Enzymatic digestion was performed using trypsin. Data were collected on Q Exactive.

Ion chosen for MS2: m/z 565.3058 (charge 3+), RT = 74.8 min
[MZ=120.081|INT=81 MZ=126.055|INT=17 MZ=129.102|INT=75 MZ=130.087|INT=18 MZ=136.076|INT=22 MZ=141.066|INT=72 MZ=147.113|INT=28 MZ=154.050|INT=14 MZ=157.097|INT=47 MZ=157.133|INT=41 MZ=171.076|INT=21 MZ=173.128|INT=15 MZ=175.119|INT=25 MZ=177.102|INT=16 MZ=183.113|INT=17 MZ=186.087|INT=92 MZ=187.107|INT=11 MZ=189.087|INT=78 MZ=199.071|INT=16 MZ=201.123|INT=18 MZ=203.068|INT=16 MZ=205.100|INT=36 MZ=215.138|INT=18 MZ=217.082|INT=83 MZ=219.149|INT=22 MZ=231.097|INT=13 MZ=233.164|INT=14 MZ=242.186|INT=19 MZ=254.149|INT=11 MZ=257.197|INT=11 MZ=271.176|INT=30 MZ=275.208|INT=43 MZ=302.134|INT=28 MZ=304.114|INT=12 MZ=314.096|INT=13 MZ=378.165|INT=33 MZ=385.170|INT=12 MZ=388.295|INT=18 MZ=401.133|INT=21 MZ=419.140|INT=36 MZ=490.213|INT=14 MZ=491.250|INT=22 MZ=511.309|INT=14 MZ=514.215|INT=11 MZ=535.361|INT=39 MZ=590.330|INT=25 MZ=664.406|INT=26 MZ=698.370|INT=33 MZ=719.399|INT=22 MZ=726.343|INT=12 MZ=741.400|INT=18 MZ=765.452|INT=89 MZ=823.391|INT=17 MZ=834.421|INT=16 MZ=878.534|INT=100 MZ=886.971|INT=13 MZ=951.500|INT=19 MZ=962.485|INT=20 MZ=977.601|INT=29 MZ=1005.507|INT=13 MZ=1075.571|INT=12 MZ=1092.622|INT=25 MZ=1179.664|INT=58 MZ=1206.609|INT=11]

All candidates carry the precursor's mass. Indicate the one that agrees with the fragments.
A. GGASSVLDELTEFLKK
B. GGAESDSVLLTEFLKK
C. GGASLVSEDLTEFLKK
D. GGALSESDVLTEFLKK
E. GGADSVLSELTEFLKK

The peptide is GGALSESDVLTEFLKK (D). Count of matched b and y ions: 8 for A, 8 for B, 8 for C, 13 for D and 8 for E.

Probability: 99%
Fragment assignments:
m/z 120.08: immonium F
m/z 129.10: y1-H2O
m/z 130.09: y1-NH3
m/z 147.11: y1
m/z 186.09: b3
m/z 257.20: y2-H2O
m/z 275.21: y2
m/z 302.13: internal-SDV
m/z 304.11: internal-SES
m/z 378.17: internal-TEF
m/z 388.30: y3
m/z 419.14: internal-SESD
m/z 491.25: internal-LTEF
m/z 535.36: y4
m/z 590.33: y10 2+
m/z 664.41: y5
m/z 698.37: y12 2+
m/z 765.45: y6
m/z 878.53: y7
m/z 977.60: y8
m/z 1092.62: y9
m/z 1179.66: y10